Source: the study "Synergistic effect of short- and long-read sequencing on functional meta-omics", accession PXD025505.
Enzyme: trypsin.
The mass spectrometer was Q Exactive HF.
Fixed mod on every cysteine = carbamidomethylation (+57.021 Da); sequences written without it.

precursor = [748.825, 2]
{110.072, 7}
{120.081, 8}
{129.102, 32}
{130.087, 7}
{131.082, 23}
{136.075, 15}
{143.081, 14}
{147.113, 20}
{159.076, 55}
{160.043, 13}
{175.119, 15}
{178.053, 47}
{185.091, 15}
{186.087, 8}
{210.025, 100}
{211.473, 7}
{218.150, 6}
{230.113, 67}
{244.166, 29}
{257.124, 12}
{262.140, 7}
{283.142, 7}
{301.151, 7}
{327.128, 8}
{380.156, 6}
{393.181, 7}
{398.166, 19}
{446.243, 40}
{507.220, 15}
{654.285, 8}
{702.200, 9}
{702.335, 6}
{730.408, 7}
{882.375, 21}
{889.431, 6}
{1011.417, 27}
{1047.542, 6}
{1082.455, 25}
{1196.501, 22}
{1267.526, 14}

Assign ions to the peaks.
147.113  y1
262.140  y2
393.181  y3
507.220  y4
654.285  y5
882.375  y7
1011.417  y8
1082.455  y9
1196.501  y10
1267.526  y11
159.076  b2
230.113  b3
301.151  b4
129.102  y1-H2O
130.087  y1-NH3
283.142  b4-H2O
398.166  b5-NH3
131.082  a2
143.081  internal AA
186.087  internal AN
257.124  internal AAN
120.081  Imm-F

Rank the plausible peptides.
SAAANAENNFNMDK (prob. 99%)

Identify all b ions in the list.
b2, b3 and b4.